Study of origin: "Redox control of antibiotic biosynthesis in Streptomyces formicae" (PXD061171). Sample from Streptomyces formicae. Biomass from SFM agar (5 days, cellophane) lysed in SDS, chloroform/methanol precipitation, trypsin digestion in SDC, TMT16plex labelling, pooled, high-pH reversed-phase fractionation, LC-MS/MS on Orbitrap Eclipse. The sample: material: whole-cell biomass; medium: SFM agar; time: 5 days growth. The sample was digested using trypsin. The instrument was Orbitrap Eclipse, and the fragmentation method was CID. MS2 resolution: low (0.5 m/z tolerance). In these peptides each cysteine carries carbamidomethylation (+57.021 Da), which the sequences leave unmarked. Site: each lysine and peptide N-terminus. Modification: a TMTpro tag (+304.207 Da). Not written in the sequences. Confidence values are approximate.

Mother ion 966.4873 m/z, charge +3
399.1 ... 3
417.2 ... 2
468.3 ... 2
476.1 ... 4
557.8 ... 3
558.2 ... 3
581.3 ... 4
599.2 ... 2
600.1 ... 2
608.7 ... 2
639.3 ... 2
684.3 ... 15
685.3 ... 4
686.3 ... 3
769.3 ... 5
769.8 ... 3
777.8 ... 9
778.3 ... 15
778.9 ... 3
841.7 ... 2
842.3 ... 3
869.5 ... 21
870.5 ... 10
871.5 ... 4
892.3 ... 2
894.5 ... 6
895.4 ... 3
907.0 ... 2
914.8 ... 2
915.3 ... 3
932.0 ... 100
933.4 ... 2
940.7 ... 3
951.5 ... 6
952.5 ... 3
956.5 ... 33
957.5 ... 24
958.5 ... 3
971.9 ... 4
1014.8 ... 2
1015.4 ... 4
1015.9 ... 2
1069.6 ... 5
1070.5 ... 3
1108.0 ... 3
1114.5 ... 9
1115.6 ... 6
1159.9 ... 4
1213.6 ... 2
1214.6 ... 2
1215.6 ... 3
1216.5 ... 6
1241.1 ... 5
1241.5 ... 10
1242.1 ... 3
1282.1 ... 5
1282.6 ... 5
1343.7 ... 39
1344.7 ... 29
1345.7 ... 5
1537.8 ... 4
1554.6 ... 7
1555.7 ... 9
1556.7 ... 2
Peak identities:
417.2	y3
684.3	b3
685.3	b3 M+1
778.3	y14²⁺
869.5	y7
870.5	y7 M+1
894.5	b5
895.4	b5 M+1
951.5	b6
952.5	b6 M+1
956.5	y8
957.5	y8 M+1
1069.6	y9
1070.5	y9 M+1
1114.5	b7
1115.6	b7 M+1
1213.6	y11
1215.6	b8
1241.5	b20²⁺
1343.7	b9
1344.7	b9 M+1
Ranked matches: {"DTYPLGYTQPEDGSLSPQQVIER": "99%"}
Modified residues: only the fixed ones | Cleavages seen: 11 of 22 | Observed mass: 2896.440 Da | Order taken from the database: D1-Y3, P4-L5, P10-D12, G13-S14, P17-V20, I21-R23